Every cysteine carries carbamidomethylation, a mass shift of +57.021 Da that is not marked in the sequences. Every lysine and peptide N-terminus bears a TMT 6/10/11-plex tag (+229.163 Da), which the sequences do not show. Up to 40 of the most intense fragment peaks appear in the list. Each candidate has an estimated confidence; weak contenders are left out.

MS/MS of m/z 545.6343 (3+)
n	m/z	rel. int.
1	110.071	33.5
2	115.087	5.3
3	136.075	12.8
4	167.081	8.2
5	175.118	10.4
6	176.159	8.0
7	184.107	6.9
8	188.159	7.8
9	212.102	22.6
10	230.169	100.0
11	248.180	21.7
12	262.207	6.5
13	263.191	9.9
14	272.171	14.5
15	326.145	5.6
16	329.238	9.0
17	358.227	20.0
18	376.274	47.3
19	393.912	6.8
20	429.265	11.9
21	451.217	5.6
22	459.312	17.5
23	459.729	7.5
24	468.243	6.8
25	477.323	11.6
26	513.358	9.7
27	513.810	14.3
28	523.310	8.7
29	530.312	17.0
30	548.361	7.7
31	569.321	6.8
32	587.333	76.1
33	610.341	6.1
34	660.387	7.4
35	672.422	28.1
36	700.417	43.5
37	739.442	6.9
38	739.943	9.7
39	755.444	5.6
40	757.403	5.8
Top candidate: QATGLPNNSM[+15.9949]K (99%)
PTMs: oxidation on M10; Precursor mass error: -3.2 ppm; Intensity explained: 61%; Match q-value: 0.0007; Residues the ladder does not order: P6-N8
Assignments:
| m/z | ion |
|---|---|
| 230.17 | cleaved tag |
| 587.33 | b4 |
| 376.27 | y1 |
| 700.42 | b5 |
| 672.42 | a5 |
| 358.23 | b1 |
| 459.31 | y2-CH4SO |
| 530.31 | b3 |
| 429.27 | b2 |
| 523.31 | y2 |
| 459.73 | y6-NH3++ |
| 660.39 | y4-CH4SO |
| 468.24 | y6++ |
| 569.32 | b4-H2O |
| 610.34 | y3 |
| 326.15 | int(PNN) |

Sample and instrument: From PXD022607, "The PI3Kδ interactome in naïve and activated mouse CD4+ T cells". This sample is of Mus musculus origin. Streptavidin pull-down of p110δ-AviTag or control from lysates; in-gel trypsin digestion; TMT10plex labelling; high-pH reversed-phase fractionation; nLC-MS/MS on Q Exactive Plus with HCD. Conditions of this sample: material: CD4+ T cell blasts; extract: streptavidin affinity purification; mixed: p110δ-AviTag vs control pull-down, unstimulated vs TCR-stimulated. Digestion: trypsin. These are HCD spectra acquired on Q Exactive Plus.